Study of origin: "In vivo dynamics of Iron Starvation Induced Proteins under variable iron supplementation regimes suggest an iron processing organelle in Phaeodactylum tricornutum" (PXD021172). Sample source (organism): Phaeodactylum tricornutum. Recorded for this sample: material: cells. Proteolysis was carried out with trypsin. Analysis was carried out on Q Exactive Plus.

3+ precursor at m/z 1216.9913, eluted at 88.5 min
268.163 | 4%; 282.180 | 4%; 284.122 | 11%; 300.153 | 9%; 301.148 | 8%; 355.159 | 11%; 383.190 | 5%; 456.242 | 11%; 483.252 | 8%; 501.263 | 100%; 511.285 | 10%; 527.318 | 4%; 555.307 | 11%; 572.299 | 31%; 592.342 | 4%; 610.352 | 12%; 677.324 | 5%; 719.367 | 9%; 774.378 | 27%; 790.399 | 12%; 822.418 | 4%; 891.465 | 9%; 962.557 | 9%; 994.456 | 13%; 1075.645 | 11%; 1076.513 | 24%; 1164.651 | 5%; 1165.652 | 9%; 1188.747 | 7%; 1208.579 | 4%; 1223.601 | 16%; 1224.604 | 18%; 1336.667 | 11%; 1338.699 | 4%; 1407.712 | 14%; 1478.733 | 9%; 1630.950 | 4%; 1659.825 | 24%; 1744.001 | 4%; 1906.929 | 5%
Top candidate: GIEVGVPGLDKVPLAAILGDQQAALFGQTAFAPGEAK
Match confidence: highly likely, 90%
Mass error: -1.2 ppm
Intensity explained: 74%
Source protein: glycerol kinase (PTTT1_LOCUS44044, A0A8J9SF70)
Stretches of unproven order: G1-E3, V4-G5, P7-V12, P13-L18, G19-Q22, G27-Q28, P33-K37
Peaks accounted for: 268.16 int PGL, 282.18 int PLA, 284.12 int PGE, 300.15 b_3+, 301.15 int QTA, 355.16 int APGE, 383.19 int PGLD, 456.24 b_5+, 483.25 y_5-H2O+, 501.26 y_5+, 511.29 int PGLDK, 527.32 a_6+, 555.31 b_6+, 572.30 y_6+, 610.35 int PGLDKV, 719.37 y_7+, 790.40 y_8+, 891.47 y_9+, 1076.51 y_11+, 1164.65 b_12+, 1223.60 y_12+, 1224.60 y_12+ isotope, 1336.67 y_13+, 1407.71 y_14+, 1478.73 y_15+, 1906.93 y_19+